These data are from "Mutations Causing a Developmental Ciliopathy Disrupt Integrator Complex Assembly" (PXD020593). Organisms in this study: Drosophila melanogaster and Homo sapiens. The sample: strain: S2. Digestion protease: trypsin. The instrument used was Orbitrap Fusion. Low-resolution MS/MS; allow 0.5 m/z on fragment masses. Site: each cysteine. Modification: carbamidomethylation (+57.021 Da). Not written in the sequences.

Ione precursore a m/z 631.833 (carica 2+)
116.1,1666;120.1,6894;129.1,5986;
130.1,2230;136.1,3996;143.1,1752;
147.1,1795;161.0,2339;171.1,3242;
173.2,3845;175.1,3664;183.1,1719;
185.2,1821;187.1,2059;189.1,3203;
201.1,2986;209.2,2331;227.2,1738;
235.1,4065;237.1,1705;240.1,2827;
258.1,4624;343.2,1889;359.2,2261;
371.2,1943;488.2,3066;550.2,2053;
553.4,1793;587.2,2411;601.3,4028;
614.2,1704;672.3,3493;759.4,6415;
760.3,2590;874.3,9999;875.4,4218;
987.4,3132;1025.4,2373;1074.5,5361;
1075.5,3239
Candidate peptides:
#1 STSLDSALEALR	almost certain, 99%
Mods: none
Protein's organism: Drosophila melanogaster
Precursor neutral mass: 1261.651 Da
Residues whose order the peaks leave open: S1-T2, A10-L11
Fragment matches:
y1: 175.1
y3: 359.2
y4: 488.2
y5: 601.3
y6: 672.3
y7: 759.4
y8: 874.3
y9: 987.4
y10: 1074.5
b2: 189.1
b3-H2O: 258.1
a2: 161.0
b4-H2O or y7-H2O^2: 371.2
y7+i: 760.3
y8+i: 875.4
y10+i: 1075.5